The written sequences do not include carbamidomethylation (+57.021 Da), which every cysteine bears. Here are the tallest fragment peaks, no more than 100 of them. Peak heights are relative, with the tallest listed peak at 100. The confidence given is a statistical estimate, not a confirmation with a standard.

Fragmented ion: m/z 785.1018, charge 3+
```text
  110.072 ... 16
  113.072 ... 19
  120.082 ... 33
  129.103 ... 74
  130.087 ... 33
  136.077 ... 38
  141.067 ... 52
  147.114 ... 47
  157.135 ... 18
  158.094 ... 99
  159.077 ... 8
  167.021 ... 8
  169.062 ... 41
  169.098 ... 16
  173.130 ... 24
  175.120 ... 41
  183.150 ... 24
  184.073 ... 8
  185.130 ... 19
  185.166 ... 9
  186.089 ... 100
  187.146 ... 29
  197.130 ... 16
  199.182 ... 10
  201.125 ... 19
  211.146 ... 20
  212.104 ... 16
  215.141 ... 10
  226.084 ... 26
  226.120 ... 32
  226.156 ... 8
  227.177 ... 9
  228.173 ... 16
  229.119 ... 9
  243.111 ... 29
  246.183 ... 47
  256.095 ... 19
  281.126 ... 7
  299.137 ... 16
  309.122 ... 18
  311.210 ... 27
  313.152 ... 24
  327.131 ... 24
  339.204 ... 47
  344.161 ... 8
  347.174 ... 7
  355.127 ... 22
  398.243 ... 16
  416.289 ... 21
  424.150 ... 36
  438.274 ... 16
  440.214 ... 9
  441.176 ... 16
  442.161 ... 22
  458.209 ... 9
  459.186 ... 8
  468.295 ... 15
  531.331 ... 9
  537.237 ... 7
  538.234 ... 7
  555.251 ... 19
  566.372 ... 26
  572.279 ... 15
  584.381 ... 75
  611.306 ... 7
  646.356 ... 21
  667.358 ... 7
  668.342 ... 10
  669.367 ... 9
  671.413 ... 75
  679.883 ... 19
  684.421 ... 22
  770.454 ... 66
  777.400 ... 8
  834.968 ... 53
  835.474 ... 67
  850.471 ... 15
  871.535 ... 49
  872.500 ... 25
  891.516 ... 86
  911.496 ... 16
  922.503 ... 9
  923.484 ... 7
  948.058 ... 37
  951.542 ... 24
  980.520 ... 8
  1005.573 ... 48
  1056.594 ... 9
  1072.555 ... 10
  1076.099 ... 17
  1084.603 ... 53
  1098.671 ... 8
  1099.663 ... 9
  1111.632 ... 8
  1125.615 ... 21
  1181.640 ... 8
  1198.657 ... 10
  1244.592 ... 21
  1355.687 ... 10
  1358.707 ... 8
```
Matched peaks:
| m/z | ion |
|---|---|
| 129.103 | y(1)-H2O+ |
| 130.087 | y(1)-NH3+ |
| 141.067 | internal-GT-H2O |
| 147.114 | y(1)+ |
| 158.094 | a(2)+ |
| 159.077 | internal-GT |
| 169.062 | b(2)-NH3+ |
| 169.098 | internal-PA |
| 173.130 | internal-LS-CO |
| 186.089 | b(2)+ |
| 199.182 | internal-IL-CO |
| 201.125 | internal-LS |
| 226.084 | b(3)-NH3+ |
| 226.120 | internal-PAG |
| 227.177 | internal-IL |
| 228.173 | y(2)-H2O+ |
| 229.119 | internal-DI |
| 243.111 | b(3)+ |
| 246.183 | y(2)+ |
| 313.152 | internal-SPAG |
| 327.131 | b(4)-NH3+ |
| 339.204 | internal-PAGI |
| 344.161 | b(4)+ |
| 416.289 | y(4)+ |
| 438.274 | internal-PAGIV |
| 441.176 | b(5)-H2O+ |
| 442.161 | b(5)-NH3+ |
| 459.186 | b(5)+ |
| 555.251 | b(6)-NH3+ |
| 584.381 | y(6)+ |
| 671.413 | y(7)+ |
| 684.421 | y(14)++ |
| 770.454 | y(16)++ |
| 834.968 | y(17)++ |
| 835.474 | y(17)++ 13C |
| 871.535 | y(9)+ |
| 891.516 | y(18)++ |
| 948.058 | y(19)++ |
| 1005.573 | y(20)++ |
| 1076.099 | y(22)-NH3++ |
| 1084.603 | y(22)++ |
| 1098.671 | y(12)+ |
Peptide matches:
1) NAGTDILEGDRLGGLSISPAGIVK (confidence 99%)
Chemical formula: C101H173N29O35; Intensity explained: 63%; Cleavages seen: 15 of 23; Species: Homo sapiens; Order not fixed by the main ion series: N1-A2, G9-D10, R11-L12, G13-L15, S16-I17, P19-A20, G21-I22

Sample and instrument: Derived from Homo sapiens. The technique used to fragment the peptides was HCD.